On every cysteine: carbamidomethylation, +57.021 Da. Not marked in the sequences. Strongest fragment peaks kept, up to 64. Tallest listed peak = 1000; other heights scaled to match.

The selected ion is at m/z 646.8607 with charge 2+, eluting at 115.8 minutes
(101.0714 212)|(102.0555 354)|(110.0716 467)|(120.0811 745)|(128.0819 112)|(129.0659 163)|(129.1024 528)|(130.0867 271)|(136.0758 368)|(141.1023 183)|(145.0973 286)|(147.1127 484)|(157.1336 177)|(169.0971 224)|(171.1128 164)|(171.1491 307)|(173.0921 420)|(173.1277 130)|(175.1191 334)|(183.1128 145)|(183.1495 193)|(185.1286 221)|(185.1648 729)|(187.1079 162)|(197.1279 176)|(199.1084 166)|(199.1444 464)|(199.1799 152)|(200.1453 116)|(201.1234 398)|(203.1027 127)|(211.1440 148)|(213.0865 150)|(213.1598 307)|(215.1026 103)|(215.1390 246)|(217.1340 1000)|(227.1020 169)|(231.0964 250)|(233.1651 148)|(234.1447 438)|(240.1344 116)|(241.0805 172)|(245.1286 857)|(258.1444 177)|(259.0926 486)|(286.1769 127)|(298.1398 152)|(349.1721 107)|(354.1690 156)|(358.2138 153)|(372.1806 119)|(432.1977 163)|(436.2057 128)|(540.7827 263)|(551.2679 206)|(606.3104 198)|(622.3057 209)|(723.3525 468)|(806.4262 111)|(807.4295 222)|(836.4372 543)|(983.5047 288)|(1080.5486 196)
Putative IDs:
  VLPFLTASTESK, probability 0.99
Modifications: none
Elemental formula: C59H97N13O19
Calculated mass: 1291.7024 Da
Mass error: +3.5 ppm
Intensity explained: 36%
Backbone bonds with an ion: 8 of 11
Neutral mass: 1291.707 Da
Residues the ladder does not order: V1-L2, S8-E10
Interpreted peaks:
| m/z | ion |
|---|---|
| 102.0555 | E immonium |
| 120.0811 | F immonium |
| 129.1024 | y1-H2O |
| 130.0867 | y1-NH3 |
| 147.1127 | y1 |
| 185.1648 | a2 |
| 213.1598 | b2 |
| 234.1447 | y2 |
| 286.1769 | int. LTA |
| 358.2138 | int. LPF |
| 540.7827 | y10++ |
| 551.2679 | y5 |
| 622.3057 | y6 |
| 723.3525 | y7 |
| 836.4372 | y8 |
| 983.5047 | y9 |
| 1080.5486 | y10 |
Another precursor seems to contribute: EELLSLGLSDSK (2+, m/z 645.84): b2 259.0926, y3 349.1721, y4 436.2057, y6 606.3104, y8 806.4262

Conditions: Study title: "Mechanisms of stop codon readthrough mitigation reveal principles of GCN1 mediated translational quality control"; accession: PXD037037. Species in the dataset: Caenorhabditis elegans and Homo sapiens. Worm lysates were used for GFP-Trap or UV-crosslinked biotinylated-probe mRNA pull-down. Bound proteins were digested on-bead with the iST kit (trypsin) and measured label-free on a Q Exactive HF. Protein cleavage by trypsin. Mass spectrometer: Q Exactive HF. Fragmentation method: HCD.